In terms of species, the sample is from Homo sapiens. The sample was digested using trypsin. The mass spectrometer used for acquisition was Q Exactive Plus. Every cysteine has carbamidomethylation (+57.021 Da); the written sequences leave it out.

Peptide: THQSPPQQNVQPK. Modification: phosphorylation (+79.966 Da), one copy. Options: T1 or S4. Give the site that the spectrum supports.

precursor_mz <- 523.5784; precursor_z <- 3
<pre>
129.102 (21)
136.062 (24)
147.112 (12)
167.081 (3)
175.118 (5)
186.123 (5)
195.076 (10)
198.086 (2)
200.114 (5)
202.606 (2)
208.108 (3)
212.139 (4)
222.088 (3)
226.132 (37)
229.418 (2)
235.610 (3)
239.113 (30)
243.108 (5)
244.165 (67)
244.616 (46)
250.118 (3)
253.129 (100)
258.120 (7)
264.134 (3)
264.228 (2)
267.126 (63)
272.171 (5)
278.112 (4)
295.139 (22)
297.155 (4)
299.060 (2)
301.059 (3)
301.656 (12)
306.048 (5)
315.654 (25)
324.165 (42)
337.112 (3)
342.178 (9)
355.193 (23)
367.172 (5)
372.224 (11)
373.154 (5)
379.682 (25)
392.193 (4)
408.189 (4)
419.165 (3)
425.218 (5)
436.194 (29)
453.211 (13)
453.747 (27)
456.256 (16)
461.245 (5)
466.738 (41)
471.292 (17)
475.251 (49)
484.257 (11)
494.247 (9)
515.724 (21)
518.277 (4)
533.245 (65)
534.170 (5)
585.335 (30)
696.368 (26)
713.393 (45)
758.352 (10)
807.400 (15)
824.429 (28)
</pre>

The modification is assigned to S4: THQS(+79.97)PPQQNVQPK. b2 at 239.113 and b3 at 367.172: consistent with S4, not with T1.

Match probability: 0.99
Matched peaks:
y2 244.17
b5-H3PO4 533.25
b5-H3PO4²⁺ 267.13
y6 713.39
b2 239.11
y5 585.34
b4-H3PO4 436.19
y7-NH3 824.43
y6-NH3 696.37
b7-H3PO4²⁺ 379.68
b6-H3PO4²⁺ 315.65
y3-NH3 355.19
y1-H2O 129.10
y4 471.29
y1 147.11
y3 372.22
b7-H3PO4 758.35
int(QNV) 342.18
b3 367.17
y8-NH3²⁺ 461.25
int(QN) 243.11
b4 534.17
y9²⁺ 518.28